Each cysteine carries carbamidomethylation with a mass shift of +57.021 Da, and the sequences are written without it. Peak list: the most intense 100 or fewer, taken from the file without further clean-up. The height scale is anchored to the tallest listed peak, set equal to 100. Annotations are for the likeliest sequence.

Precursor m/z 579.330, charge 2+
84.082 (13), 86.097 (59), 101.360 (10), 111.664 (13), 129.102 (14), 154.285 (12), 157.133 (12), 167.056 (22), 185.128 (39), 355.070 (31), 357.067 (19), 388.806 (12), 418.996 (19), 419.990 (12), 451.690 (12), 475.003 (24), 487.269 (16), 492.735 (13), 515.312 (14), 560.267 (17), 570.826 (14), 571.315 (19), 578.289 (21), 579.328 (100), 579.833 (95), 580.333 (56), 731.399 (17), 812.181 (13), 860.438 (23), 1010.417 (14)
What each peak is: 731.399 = y7 | 860.438 = y8 +E | 487.269 = y9 2+ +I | 185.128 = b2 +IA | 129.102 = y1-H2O | 157.133 = a2 | 570.826 = precursor-NH3 2+ | 579.328 = precursor 2+ | 84.082 = Imm-K-NH3 | 86.097 = Imm-L/I | 579.833 = precursor 2+ M+1 | 580.333 = precursor 2+ M+2
Putative peptide: IAIEQAGEKAK, probability 90%
PTMs: none | Molecular formula: C50H88N14O17 | Source protein: Bifunctional purine biosynthesis protein PurH (purH, A0ABM5LTC5) | Protein positions: 442-452 | Precursor neutral mass: 1156.645 Da

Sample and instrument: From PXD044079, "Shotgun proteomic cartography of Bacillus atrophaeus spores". Organism(s): Bacillus atrophaeus ATCC 9372. Sample details: strain: ATCC 9372; material: spores; extract: SDS-PAGE single band, trypsin digest. Peptides were produced with trypsin as the protease. Source instrument: Q Exactive HF.